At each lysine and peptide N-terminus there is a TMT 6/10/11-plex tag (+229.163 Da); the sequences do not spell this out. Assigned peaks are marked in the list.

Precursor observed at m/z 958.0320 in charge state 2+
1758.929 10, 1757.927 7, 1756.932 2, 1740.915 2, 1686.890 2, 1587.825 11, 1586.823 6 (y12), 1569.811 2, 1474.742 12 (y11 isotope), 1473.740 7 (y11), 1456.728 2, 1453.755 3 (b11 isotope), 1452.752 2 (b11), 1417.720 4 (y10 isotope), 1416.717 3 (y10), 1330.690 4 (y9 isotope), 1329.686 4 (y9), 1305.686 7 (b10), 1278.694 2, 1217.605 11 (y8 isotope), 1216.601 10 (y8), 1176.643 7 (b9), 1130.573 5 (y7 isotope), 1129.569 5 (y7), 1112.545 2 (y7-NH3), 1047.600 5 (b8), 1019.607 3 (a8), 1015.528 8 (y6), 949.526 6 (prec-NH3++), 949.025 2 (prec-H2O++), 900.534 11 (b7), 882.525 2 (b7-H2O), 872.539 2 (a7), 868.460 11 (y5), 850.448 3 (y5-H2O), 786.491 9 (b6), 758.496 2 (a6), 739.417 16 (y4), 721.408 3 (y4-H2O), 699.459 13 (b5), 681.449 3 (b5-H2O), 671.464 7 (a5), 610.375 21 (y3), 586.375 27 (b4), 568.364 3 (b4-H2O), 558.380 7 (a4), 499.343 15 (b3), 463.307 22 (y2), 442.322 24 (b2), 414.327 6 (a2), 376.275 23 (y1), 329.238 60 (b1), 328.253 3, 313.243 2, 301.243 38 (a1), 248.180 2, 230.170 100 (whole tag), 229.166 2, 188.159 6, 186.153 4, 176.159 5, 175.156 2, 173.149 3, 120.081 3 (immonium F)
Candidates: {"VIGSLSNFEEFSK": 0.99}
Calculated monoisotopic mass: 1914.0504 Da
Mass error: -0.5 ppm
Matched intensity: 89%
Bond coverage: 12 of 12
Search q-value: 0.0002
Stretches of unproven order: none

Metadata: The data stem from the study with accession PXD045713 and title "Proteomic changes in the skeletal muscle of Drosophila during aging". The sample was taken from Drosophila melanogaster. Conditions of this sample: run type: fraction series; strain: w1118; material: thorax (skeletal muscle), male; mixed conditions: age 1 week and 8 weeks; fraction: 1. Enzyme used for proteolysis: trypsin. The spectra come from Orbitrap Fusion, and fragmentation was by HCD.